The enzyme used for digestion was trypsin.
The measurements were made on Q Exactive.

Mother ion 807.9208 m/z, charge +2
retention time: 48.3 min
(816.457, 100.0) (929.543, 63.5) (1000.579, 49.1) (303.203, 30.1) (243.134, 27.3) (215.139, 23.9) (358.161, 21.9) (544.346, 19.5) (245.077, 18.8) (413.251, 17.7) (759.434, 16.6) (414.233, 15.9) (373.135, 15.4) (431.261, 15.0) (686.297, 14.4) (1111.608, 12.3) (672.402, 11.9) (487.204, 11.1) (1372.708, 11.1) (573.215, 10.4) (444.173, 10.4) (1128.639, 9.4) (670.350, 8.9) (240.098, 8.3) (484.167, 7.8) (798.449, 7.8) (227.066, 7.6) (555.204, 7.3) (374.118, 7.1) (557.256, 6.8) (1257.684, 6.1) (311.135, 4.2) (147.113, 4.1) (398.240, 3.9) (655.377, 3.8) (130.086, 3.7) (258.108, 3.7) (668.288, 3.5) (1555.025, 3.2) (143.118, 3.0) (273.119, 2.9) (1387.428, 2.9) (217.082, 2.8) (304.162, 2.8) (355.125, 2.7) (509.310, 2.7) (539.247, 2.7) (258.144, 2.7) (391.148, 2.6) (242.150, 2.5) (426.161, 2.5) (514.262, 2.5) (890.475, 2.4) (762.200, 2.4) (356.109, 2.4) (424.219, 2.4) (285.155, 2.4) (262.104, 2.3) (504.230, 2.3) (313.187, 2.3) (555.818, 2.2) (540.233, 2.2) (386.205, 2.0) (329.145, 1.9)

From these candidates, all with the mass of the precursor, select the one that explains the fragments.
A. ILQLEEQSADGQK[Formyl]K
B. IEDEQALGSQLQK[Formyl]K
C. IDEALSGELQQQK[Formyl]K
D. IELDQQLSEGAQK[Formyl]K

Result: B, IEDEQALGSQLQK[Formyl]K.

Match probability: 0.90
Labelled peaks:
y1-17 130.086
y1 147.113
a2 215.139
int ED-28 217.082
int ED-18 227.066
int EQ-18 240.098
int QL 242.150
b2 243.134
int ED 245.077
int EQ 258.108
int LGS 258.144
int GSQ 273.119
int QK[Formyl] 285.155
y2 303.203
int EQA-18 311.135
int QAL 313.187
int EQA 329.145
int DEQ-18 355.125
int EDE-18 356.109
b3 358.161
int DEQ 373.135
int EDE 374.118
int LGSQ 386.205
int LQK[Formyl] 398.240
y3-18 413.251
y3-17 414.233
y3 431.261
int DEQA 444.173
b4 487.204
y4 544.346
y10-18^2+ 555.818
y5-17 655.377
b6-18 668.288
y5 672.402
b6 686.297
y6 759.434
y7-18 798.449
y7 816.457
y8 929.543
y9 1000.579
y10-17 1111.608
y10 1128.639
y11 1257.684
y12 1372.708